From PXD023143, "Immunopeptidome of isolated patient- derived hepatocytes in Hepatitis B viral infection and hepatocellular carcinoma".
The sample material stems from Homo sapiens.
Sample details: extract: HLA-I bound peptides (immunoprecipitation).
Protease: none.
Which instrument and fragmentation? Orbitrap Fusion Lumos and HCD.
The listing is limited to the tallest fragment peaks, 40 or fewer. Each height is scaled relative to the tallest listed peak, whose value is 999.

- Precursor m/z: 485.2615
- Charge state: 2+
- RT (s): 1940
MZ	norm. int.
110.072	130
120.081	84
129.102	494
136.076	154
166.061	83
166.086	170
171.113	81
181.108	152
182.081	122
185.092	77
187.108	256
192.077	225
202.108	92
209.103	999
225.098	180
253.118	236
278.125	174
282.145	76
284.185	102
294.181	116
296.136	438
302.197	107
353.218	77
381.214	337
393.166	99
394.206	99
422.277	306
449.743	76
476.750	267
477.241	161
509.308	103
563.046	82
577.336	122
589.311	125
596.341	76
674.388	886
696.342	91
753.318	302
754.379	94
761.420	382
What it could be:
#1 AHSPPVKSF (99%)
PTMs: none | Chemical formula: C45H68N12O12 | Calculated mass: 968.5080 Da | Cleavages seen: 7 of 8 | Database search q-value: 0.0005 | Taxon: Homo sapiens | Residues whose order the peaks leave open: P5-V6
Fragment assignments: y1 at 166.09 | y2 at 253.12 | y3 at 381.21 | y5 at 577.34 | y6 at 674.39 | y7 at 761.42 | y8++ at 449.74 | b2 at 209.10 | b3 at 296.14 | b6 at 589.31 | b3-H2O at 278.13 | b8-NH3++ at 394.21 | a2 at 181.11 | p-NH3++ at 476.75 | SP internal at 185.09 | HS internal at 225.10 | SPP internal at 282.15 | PPV internal at 294.18 | PPVK internal at 422.28 | PPVKS internal at 509.31 | immonium H at 110.07 | immonium F at 120.08